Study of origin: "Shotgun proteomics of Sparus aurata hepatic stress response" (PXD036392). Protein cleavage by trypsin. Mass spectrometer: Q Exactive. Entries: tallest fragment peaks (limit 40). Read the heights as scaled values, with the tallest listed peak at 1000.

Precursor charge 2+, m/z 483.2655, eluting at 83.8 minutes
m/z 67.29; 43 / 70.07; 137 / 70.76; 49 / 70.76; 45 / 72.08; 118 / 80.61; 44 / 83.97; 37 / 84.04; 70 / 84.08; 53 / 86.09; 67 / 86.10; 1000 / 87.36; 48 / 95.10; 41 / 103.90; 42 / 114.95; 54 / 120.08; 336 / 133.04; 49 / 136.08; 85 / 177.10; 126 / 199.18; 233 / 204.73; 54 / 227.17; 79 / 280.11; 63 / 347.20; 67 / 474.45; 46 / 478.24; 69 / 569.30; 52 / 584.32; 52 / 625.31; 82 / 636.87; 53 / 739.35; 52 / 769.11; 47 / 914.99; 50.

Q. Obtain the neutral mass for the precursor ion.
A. Using (m/z − 1.00728) × 2, the mass is 964.516 Da.

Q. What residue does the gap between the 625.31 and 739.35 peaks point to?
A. The spacing of 114.04 matches asparagine (N), whose residue mass is 114.04.

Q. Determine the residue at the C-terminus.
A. R, that is, arginine.

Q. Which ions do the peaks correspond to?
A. 86.10: Imm-L/I; 120.08: Imm-F; 199.18: a2; 625.31: y5; 227.17: b2; 478.24: y4; 347.20: y3; 739.35: y6

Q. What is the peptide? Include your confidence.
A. LLNFMTAR
Confidence: confident, 99%

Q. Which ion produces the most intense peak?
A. For m/z 86.10, the assignment is Imm-L/I: the immonium ion of leucine or isoleucine.

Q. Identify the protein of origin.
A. Histamine N-methyltransferase (hnmt, A0A671XNE4), residues 488 to 495.

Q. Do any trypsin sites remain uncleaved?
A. No missed cleavages.

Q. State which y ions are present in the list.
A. y3, y4, y5 and y6.